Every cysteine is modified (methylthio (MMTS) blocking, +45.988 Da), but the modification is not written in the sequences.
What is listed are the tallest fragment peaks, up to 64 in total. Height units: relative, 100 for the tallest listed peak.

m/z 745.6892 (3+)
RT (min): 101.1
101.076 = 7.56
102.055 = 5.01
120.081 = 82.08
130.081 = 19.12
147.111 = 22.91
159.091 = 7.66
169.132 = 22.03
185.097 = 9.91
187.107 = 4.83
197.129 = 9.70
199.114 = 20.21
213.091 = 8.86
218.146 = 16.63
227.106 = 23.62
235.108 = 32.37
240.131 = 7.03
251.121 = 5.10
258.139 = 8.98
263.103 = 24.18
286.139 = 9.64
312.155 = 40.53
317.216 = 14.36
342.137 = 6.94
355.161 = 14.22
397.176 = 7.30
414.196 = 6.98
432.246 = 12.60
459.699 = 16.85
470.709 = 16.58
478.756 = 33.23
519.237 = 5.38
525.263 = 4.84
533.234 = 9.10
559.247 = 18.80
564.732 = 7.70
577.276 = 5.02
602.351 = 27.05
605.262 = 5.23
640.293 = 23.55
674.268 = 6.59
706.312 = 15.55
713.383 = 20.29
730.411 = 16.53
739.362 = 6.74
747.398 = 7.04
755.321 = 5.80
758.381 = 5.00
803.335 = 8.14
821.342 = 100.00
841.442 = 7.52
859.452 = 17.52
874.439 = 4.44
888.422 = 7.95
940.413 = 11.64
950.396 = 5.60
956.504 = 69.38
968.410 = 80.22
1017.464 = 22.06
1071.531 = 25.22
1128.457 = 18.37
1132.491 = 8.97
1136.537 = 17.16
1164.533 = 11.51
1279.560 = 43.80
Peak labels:
102.055	immonium E
120.081	immonium F
147.111	y1
169.132	internal PV-CO
197.129	internal PV
235.108	a2
263.103	b2
286.139	internal GLD
312.155	internal PVD
317.216	y3
355.161	internal PEQ
414.196	internal QGLD
432.246	y4
478.756	y9 2+
525.263	internal PEQGL
533.234	b9 2+
577.276	a5
602.351	y6
605.262	b5
640.293	internal PEQGLD
706.312	b6
713.383	y7-NH3
730.411	y7
803.335	b7-H2O
821.342	b7
841.442	y8-H2O
859.452	y8
940.413	a8
950.396	b8-H2O
956.504	y9
968.410	b8
1071.531	y10
1136.537	a10
1164.533	b10
1279.560	b11
Peptide call: FDEGRTDFPVDPEQGLDVAK (0.99)
Calculated monoisotopic mass: 2234.0491 Da
Error: -1.5 ppm
Cleavages seen: 14 of 19
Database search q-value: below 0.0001
Protein's organism: Gallus gallus
Precursor neutral mass: 2234.046 Da
Order taken from the database: F1-D2, E3-R5, G15-L16, V18-A19

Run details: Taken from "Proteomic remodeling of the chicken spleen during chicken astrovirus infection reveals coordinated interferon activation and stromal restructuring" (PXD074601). The sample derives from Gallus gallus. The study asks how chicken astrovirus infection, linked to white chick syndrome, changes the spleen proteome. Twenty-one-day-old specific-pathogen-free White Leghorn chickens were orally infected with the virus or given PBS, and spleens taken 4 days later were compared by label-free quantitative proteomics and integrated with earlier RNA-seq data. Experimental condition: strain: specific-pathogen-free White Leghorn; material: spleen; time: 4 days post-infection. Protein digestion was performed with trypsin. The experiment used Q Exactive as its mass spectrometer.